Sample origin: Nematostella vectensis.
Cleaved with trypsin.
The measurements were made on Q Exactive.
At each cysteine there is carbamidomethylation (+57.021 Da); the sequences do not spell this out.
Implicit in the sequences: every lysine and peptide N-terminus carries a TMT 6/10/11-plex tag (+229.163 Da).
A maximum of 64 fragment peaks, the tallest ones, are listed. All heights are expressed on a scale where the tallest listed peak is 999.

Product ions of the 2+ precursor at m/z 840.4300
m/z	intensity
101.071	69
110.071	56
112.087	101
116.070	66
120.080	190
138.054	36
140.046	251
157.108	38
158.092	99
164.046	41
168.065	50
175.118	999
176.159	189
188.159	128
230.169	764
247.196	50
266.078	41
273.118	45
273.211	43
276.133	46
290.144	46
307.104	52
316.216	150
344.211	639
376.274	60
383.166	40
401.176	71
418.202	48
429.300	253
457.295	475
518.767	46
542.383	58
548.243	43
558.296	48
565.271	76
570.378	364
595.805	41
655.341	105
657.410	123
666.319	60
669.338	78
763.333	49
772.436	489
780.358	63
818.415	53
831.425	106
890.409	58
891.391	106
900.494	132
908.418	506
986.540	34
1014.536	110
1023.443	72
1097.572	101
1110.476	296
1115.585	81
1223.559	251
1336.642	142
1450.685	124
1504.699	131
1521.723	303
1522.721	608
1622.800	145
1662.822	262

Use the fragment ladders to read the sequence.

From precursor m/z 840.4300 and charge 2+, the neutral mass comes to 1678.845 Da.

y series from the C-terminal end, starting value H2O + H+ (19.018):
y1 175.118: +156.100 = R
y2 290.144: +115.026 = D
y3 418.202: +128.058 = Q
y4 565.271: +147.069 = F
y5 666.319: +101.048 = T
y6 780.358: +114.039 = N
y7 908.418: +128.060 = Q
y8 1023.443: +115.025 = D
y9 1110.476: +87.033 = S
y10 1223.559: +113.083 = L/I
y11 1336.642: +113.083 = L/I
From the last y ion to the intact peptide (MH+): 343.21 = N with the terminal +229.16

The b ladder begins at 1.007 (a proton) and is read from the N-terminus:
b1 344.211: +343.204 = N with the terminal +229.16
b2 457.295: +113.084 = L/I
b3 570.378: +113.083 = L/I
b4 657.410: +87.032 = S
b5 772.436: +115.026 = D
b6 900.494: +128.058 = Q
b7 1014.536: +114.042 = N
b8 1115.585: +101.049 = T

NLLSDQNTFQDR, calculated mass 1678.848 Da, is the peptide that was matched. These steps cannot tell L from I.

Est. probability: 0.99
Explained peaks: {"y1": 175.12, "y2": 290.14, "y3": 418.20, "y4": 565.27, "y5": 666.32, "y6": 780.36, "y7": 908.42, "y8": 1023.44, "y9": 1110.48, "y10": 1223.56, "y11": 1336.64, "b1": 344.21, "b2": 457.30, "b3": 570.38, "b4": 657.41, "b5": 772.44, "b6": 900.49, "b7": 1014.54, "b8": 1115.59, "y1-H2O": 157.11, "y1-NH3": 158.09, "y2-NH3": 273.12, "y3-NH3": 401.18, "y4-NH3": 548.24, "y6-NH3": 763.33, "y7-H2O": 890.41, "y7-NH3": 891.39, "b8-H2O": 1097.57, "a1": 316.22, "a2": 429.30, "a3": 542.38, "a7": 986.54, "p-H2O²⁺": 831.43, "internal-FQ": 276.13, "imm. Q": 101.07, "imm. R-NH3": 112.09, "imm. F": 120.08, "cleaved tag": 230.17}